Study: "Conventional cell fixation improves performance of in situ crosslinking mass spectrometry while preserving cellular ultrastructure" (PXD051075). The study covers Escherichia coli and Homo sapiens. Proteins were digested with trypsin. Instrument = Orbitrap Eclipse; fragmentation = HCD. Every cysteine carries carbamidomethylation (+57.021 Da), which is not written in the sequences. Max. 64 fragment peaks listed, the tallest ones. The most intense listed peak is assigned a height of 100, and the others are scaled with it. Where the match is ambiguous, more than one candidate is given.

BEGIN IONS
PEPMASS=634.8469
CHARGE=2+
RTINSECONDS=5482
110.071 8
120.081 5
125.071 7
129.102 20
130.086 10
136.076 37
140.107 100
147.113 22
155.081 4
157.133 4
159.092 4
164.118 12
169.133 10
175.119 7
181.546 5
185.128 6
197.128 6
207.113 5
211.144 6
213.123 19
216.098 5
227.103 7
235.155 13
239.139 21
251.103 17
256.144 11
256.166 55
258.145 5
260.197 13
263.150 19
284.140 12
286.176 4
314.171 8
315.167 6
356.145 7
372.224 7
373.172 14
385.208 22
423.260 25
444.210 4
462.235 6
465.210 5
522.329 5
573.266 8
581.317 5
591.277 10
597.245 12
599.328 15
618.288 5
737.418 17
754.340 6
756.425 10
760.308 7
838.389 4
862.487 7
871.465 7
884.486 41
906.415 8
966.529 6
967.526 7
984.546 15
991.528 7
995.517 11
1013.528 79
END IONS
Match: AK[Propionyl]EFTNVYIK
Chance of being right: 0.90
Monoisotopic mass: 1267.6812 Da
Precursor error: -1.6 ppm
Matched intensity: 49%
Bond coverage: 8 of 9
Fragment ions: 147.113 is y1, 260.197 is y2, 423.260 is y3, 522.329 is y4, 737.418 is y6, 884.486 is y7, 1013.528 is y8, 599.328 is y9(2+), 256.166 is b2, 385.208 is b3, 129.102 is y1-18, 130.086 is y1-17, 995.517 is y8-18, 239.139 is b2-17, 216.098 is int TN, 286.176 is int K[Propionyl]E-28, 314.171 is int K[Propionyl]E, 315.167 is int TNV, 462.235 is int FTNV, 120.081 is imm F, 136.076 is imm Y